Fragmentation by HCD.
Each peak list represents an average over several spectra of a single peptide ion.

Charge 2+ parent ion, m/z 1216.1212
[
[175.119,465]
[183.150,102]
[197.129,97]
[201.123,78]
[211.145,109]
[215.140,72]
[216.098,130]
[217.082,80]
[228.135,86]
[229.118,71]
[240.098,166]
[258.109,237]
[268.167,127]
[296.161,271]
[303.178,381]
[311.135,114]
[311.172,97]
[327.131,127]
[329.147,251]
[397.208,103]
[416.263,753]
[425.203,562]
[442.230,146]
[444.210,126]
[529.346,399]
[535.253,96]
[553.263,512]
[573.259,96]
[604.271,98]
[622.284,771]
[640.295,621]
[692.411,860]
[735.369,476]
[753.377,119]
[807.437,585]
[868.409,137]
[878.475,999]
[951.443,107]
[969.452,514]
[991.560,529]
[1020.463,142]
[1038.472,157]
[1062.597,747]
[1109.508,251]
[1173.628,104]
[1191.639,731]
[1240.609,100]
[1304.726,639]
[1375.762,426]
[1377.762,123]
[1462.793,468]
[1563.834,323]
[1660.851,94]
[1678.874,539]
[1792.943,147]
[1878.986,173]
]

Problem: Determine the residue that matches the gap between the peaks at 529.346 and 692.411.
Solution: The step is 163.065; tyrosine (Y) has residue mass 163.063 and matches it.

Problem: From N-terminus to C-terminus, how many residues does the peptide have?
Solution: The peptide has 22 residues.

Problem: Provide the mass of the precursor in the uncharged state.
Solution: 2430.228 Da [(m/z − 1.00728) × 2].

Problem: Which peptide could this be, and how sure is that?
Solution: Q[Gln->pyro-Glu]LAEQSLDTSALEALADYIIQR
Est. probability: 99%
Runners-up: none

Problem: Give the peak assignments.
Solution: y1 at 175.119 | a2 at 197.129 | internal SL at 201.123 | internal QS at 216.098 | internal DT at 217.082 | internal LD at 229.118 | internal EQ-H2O at 240.098 | internal EQ at 258.109 | a3 at 268.167 | b3 at 296.161 | y2 at 303.178 | internal AEQ-H2O at 311.135 | internal AEQ at 329.147 | a4 at 397.208 | y3 at 416.263 | b4 at 425.203 | internal LAEQ at 442.230 | internal QSLD at 444.210 | y4 at 529.346 | b5-H2O at 535.253 | b5 at 553.263 | b6-H2O at 622.284 | b6 at 640.295 | y5 at 692.411 | b7-H2O at 735.369 | b7 at 753.377 | y6 at 807.437 | b8 at 868.409 | y7 at 878.475 | b9-H2O at 951.443 | b9 at 969.452 | y8 at 991.560 | b10-H2O at 1038.472 | y9 at 1062.597 | b11-H2O at 1109.508 | y10-H2O at 1173.628 | y10 at 1191.639 | b12 at 1240.609 | y11 at 1304.726 | y12 at 1375.762 | y13 at 1462.793 | y14 at 1563.834 | y15-H2O at 1660.851 | y15 at 1678.874 | y17 at 1878.986

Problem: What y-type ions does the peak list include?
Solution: y1, y2, y3, y4, y5, y6, y7, y8, y9, y10, y11, y12, y13, y14, y15 and y17.

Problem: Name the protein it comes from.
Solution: Farnesyl diphosphate synthase (ispA, P22939), residues 276 to 297.